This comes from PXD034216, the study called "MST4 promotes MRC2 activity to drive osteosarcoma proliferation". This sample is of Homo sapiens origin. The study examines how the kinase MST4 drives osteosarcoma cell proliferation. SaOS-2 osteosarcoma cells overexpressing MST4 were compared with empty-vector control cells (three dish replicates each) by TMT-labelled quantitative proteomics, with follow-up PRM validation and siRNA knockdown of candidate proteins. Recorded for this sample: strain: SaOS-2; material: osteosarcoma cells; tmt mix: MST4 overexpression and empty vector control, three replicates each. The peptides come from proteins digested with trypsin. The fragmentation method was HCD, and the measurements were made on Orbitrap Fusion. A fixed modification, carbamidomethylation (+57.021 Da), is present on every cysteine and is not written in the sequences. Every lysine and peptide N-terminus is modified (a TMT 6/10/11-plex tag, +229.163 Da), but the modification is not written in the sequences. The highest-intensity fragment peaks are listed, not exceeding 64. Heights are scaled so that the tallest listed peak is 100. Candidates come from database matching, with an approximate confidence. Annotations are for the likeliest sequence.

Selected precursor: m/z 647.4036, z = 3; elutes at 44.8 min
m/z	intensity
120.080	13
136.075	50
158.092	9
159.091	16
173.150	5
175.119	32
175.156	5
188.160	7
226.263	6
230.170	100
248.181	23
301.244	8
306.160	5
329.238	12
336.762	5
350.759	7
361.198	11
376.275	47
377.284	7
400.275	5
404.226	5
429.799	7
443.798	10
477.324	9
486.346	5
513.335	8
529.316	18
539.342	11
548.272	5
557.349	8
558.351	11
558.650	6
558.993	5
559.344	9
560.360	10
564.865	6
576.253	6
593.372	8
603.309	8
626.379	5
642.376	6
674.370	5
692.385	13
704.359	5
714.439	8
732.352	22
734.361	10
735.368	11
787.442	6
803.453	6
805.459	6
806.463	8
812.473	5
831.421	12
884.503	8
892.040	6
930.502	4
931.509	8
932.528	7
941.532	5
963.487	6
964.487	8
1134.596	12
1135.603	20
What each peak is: y1 376.275, y2 513.335, y3 642.376, y5 812.473, y6 941.532, b2^2 350.759, b3^2 443.798, b5^2 564.865, b6^2 593.372, b8^2 714.439, imm W 159.091, intact tag 230.170
Match: KLWIEGIEHK [99%]
Mass error: +1.3 ppm
Matched intensity: 30%
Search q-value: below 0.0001
Source protein: Exocyst complex component 4 (EXOC4, Q96A65)
Species: Homo sapiens
Residues whose order the peaks leave open: K1-L2